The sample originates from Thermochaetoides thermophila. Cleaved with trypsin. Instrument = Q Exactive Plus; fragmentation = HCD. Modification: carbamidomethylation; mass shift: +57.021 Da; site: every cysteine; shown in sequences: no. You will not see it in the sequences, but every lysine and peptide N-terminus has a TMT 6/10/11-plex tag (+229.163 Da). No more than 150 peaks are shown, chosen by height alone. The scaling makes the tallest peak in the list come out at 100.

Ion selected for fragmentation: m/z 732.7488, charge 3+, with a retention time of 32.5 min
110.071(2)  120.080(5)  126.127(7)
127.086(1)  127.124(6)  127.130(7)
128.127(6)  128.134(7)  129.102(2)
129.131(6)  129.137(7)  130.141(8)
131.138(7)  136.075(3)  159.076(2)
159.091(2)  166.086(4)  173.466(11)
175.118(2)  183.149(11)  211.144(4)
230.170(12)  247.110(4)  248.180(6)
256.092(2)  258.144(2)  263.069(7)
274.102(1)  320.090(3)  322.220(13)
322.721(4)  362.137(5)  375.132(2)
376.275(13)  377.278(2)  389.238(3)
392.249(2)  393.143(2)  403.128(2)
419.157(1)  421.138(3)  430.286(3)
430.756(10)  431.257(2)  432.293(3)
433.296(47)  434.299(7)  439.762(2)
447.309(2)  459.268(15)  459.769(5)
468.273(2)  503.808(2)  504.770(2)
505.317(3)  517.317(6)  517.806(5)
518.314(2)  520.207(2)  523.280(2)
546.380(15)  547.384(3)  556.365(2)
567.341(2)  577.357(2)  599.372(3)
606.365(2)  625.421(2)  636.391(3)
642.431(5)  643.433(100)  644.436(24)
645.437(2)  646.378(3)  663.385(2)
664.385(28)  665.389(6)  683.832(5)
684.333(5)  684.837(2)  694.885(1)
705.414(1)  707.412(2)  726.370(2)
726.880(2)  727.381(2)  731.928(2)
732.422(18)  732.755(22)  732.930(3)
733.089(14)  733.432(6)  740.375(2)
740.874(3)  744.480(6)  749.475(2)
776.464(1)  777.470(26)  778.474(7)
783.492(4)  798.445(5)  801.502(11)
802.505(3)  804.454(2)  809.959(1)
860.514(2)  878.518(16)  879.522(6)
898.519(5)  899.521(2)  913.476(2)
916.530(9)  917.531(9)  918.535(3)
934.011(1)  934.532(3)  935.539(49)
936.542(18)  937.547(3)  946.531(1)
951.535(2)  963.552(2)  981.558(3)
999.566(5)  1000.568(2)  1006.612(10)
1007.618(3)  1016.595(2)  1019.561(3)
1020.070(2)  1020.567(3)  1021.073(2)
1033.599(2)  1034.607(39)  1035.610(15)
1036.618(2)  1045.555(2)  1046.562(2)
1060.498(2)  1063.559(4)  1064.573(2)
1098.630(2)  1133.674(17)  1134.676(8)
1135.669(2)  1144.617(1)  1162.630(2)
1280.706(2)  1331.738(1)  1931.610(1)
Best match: SLSFITGVVM(+15.99)DGTPIGK
Reliability: 99%
Also possible: none found
PTMs: oxidation on M10 | Formula: C93[13C]8H168N20[15N]2O29S | Error: -1.4 ppm | Explained intensity: 74% | Bond coverage: 15 of 16 | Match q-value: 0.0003 | Source protein: Neutral ceramidase (CTHT_0041230, G0SA72) | Protein's organism: Chaetomium thermophilum
Fragment annotation: 120.080 is immonium F, 126.127 is tag reporter, 127.124 is tag reporter, 127.130 is tag reporter, 128.127 is tag reporter, 128.134 is tag reporter, 129.131 is tag reporter, 129.137 is tag reporter, 130.141 is tag reporter, 131.138 is tag reporter, 159.076 is int. TG, 183.149 is int. PI-CO, 211.144 is int. PI, 230.170 is intact tag, 247.110 is int. VM(+15.99), 256.092 is int. DGT-H2O, 258.144 is int. TGV, 263.069 is int. M(+15.99)D, 274.102 is int. DGT, 320.090 is int. M(+15.99)DG, 322.220 is y4 2+, 322.721 is y4 2+ iso1, 362.137 is int. VM(+15.99)D, 376.275 is y1, 377.278 is y1 iso1, 392.249 is y6-H2O 2+, 419.157 is int. VM(+15.99)DG, 421.138 is int. M(+15.99)DGT, 430.286 is b2, 433.296 is y2, 434.299 is y2 iso1, 517.317 is b3, 523.280 is y8-H2O 2+, 546.380 is y3, 547.384 is y3 iso1, 625.421 is y4-H2O, 636.391 is a4, 643.433 is y4, 644.436 is y4 iso1, 645.437 is y4 iso2, 646.378 is b4-H2O, 664.385 is b4, 665.389 is b4 iso1, 744.480 is y5, 749.475 is a5, 777.470 is b5, 778.474 is b5 iso1, 783.492 is y6-H2O, 801.502 is y6, 802.505 is y6 iso1, 860.514 is b6-H2O, 878.518 is b6, 879.522 is b6 iso1, 898.519 is y7-H2O, 899.521 is y7-H2O iso1, 916.530 is y7, 917.531 is y7 iso1, 918.535 is y7 iso2, 935.539 is b7, 936.542 is b7 iso1, 937.547 is b7 iso2, 999.566 is y8-CH4SO, 1000.568 is y8-CH4SO iso1, 1006.612 is a8, 1007.618 is a8 iso1, 1016.595 is b8-H2O, 1034.607 is b8, 1035.610 is b8 iso1, 1036.618 is b8 iso2, 1045.555 is y8-H2O, 1046.562 is y8-H2O iso1, 1063.559 is y8, 1098.630 is y9-CH4SO, 1133.674 is b9, 1134.676 is b9 iso1, 1135.669 is b9 iso2, 1144.617 is y9-H2O, 1162.630 is y9, 1280.706 is b10, 1331.738 is b11-CH4SO